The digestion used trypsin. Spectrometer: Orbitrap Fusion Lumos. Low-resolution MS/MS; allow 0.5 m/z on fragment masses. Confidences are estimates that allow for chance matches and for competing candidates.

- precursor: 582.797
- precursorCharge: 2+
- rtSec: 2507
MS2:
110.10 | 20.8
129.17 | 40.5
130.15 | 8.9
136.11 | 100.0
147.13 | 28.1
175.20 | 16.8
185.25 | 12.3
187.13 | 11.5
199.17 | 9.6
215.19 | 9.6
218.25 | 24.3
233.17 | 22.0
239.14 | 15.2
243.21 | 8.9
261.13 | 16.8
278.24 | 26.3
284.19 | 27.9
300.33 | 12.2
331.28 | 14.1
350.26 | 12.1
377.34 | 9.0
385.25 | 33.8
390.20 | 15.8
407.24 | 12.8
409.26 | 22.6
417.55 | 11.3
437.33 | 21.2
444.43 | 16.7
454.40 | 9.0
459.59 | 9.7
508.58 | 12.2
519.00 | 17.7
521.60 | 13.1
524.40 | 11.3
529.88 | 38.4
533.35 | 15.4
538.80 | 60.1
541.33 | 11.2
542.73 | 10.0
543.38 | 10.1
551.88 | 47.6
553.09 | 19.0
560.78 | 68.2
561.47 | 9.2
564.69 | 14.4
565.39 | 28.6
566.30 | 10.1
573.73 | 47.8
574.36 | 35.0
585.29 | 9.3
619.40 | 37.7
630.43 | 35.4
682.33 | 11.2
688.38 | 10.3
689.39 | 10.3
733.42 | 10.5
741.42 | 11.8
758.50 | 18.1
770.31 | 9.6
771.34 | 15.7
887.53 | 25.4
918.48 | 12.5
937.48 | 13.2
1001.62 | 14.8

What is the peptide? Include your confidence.
YNEQGELIAK
Certainty: confident

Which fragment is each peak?
129.17 = y1-H2O; 147.13 = y1; 218.25 = y2; 261.13 = b2-NH3; 278.24 = b2; 331.28 = y3; 390.20 = b3-NH3; 407.24 = b3; 444.43 = y4 or y8++; 573.73 = precursor-H2O++; 630.43 = y6; 741.42 = y7-NH3; 758.50 = y7; 887.53 = y8; 1001.62 = y9